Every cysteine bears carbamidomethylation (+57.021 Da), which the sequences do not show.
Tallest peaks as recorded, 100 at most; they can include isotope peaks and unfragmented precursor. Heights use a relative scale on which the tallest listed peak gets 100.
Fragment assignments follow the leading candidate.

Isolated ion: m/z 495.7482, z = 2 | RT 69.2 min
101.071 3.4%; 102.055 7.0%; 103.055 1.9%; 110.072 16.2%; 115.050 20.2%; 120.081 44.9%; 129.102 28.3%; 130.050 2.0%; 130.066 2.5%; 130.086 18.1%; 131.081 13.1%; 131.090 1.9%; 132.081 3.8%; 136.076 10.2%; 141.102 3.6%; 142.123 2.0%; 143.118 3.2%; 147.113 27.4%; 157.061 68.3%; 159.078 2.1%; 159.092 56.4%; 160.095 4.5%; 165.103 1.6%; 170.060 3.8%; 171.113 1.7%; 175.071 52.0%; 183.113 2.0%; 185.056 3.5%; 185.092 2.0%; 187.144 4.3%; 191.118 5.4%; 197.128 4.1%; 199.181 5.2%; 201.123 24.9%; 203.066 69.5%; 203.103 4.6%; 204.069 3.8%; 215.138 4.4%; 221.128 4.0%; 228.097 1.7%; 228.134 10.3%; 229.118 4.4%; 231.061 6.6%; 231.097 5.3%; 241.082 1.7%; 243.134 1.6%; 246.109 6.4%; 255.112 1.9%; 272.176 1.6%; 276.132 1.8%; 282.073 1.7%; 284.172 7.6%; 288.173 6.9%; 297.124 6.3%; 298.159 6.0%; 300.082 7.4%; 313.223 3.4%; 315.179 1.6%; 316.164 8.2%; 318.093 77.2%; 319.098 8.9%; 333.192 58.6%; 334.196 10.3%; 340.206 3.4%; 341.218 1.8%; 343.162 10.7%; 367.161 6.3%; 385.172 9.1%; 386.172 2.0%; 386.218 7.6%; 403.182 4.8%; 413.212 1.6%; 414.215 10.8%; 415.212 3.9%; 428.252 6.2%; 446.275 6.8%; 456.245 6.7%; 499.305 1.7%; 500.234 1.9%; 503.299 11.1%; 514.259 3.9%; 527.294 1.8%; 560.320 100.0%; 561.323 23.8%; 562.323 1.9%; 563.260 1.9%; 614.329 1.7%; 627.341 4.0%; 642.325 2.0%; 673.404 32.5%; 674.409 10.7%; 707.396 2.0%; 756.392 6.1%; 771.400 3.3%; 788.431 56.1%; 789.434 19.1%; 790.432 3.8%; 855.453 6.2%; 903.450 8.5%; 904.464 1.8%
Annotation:
115.050 → internal GG
129.102 → y(1)-H2O
130.086 → y(1)-NH3
131.090 → y(1)-NH3 13C
143.118 → internal IG-CO
147.113 → y(1)
159.092 → W immonium
160.095 → W immonium 13C
171.113 → internal IG
175.071 → a(2)
185.056 → b(2)-H2O
201.123 → internal DI-CO
203.066 → b(2)
204.069 → b(2) 13C
228.134 → internal IGG
229.118 → internal DI
231.061 → internal DD
300.082 → b(3)-H2O
315.179 → y(2)-H2O
316.164 → y(2)-NH3
318.093 → b(3)
319.098 → b(3) 13C
333.192 → y(2)
334.196 → y(2) 13C
341.218 → internal IGGL
343.162 → internal DIGG
414.215 → internal GGLW
446.275 → y(3)
503.299 → y(4)
560.320 → y(5)
561.323 → y(5) 13C
562.323 → y(5) 13C2
673.404 → y(6)
674.409 → y(6) 13C
771.400 → y(7)-NH3
788.431 → y(7)
789.434 → y(7) 13C
790.432 → y(7) 13C2
903.450 → y(8)
Peptide candidates: {"SDDIGGLWK": "60%", "SN(deam)DIGGLWK": "30%"}
Measured neutral mass: 989.482 Da

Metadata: The material is from Homo sapiens. Protease used: trypsin. Fragmentation | HCD.